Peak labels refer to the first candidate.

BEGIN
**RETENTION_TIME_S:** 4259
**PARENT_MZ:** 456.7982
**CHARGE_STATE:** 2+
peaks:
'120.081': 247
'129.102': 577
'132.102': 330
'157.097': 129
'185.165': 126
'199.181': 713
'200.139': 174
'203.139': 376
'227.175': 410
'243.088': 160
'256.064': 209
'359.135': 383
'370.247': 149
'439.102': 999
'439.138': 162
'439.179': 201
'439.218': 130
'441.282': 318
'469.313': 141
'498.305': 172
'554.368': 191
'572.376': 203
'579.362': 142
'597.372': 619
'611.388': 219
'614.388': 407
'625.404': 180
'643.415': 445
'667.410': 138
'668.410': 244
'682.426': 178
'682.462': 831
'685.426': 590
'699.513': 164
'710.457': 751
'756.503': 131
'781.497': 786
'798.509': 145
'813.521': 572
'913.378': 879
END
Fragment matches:
129.102  a2
132.102  y1
157.097  b2
203.139  y2
370.247  internal-KQI
441.282  internal-LAKQ
469.313  b5
572.376  y5
579.362  b6-H2O
597.372  b6
643.415  y6
682.462  a7
710.457  b7
756.503  y7
781.497  b8
813.521  y8
Suggested sequence: VGLAKQIAL (secure, 99%)
Modified residues: none
Molecular formula: C42H77N11O11
Bond coverage: 8 of 8
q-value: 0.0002
Species: Homo sapiens
Stretches of unproven order: none

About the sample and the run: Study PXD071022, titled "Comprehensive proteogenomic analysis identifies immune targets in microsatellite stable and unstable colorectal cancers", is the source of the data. This one is from Homo sapiens. The sample: material: primary tumor tissue (colon); clinical group: colorectal signet ring cell carcinoma; extract: HLA class I peptides (W6/32 immunoprecipitation). Prep note: protease digestion skipped. Acquired on Orbitrap Ascend.